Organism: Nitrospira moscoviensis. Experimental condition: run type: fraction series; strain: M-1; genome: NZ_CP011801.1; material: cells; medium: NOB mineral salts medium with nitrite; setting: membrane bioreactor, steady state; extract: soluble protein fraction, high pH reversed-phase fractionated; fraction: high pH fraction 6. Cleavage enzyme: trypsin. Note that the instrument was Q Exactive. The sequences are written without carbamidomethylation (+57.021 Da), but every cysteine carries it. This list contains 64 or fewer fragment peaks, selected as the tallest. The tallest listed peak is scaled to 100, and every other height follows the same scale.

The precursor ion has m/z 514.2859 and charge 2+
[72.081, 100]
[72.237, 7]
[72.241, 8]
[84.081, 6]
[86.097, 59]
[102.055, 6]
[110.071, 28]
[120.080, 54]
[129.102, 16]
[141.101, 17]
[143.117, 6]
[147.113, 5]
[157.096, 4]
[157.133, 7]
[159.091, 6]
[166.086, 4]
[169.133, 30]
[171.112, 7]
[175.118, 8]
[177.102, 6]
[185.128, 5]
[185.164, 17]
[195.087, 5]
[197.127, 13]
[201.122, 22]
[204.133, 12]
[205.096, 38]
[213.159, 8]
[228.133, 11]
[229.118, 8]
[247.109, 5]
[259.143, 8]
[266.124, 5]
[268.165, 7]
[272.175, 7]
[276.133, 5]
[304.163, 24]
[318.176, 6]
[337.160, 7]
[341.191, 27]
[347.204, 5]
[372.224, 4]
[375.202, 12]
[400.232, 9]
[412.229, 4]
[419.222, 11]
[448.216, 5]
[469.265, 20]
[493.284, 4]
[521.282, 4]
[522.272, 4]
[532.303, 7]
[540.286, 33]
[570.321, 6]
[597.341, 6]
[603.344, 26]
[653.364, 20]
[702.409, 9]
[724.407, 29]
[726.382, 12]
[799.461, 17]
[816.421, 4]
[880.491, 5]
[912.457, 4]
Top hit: FGVAIAGAHGK, probability 99%
PTMs: none
Chemical formula: C47H74N14O12
Theoretical neutral mass: 1026.5611 Da
Bond coverage: 9 of 10
Organism: Nitrospira moscoviensis
Neutral mass: 1026.557 Da
Residues the ladder does not order: A6-G7
What each peak is:
* 72.081 = immonium V
* 84.081 = immonium K-17
* 86.097 = immonium L/I
* 110.071 = immonium H
* 120.080 = immonium F
* 129.102 = y1-18
* 143.117 = int VA-28
* 147.113 = y1
* 157.096 = int GV
* 157.133 = int AI-28
* 171.112 = int VA
* 177.102 = a2
* 185.128 = int AI
* 195.087 = int HG
* 204.133 = y2
* 205.096 = b2
* 228.133 = int GVA
* 266.124 = int GAH
* 304.163 = b3
* 337.160 = int AGAH
* 341.191 = y3
* 347.204 = a4
* 375.202 = b4
* 412.229 = y4
* 540.286 = y6
* 653.364 = y7
* 724.407 = y8
* 880.491 = y10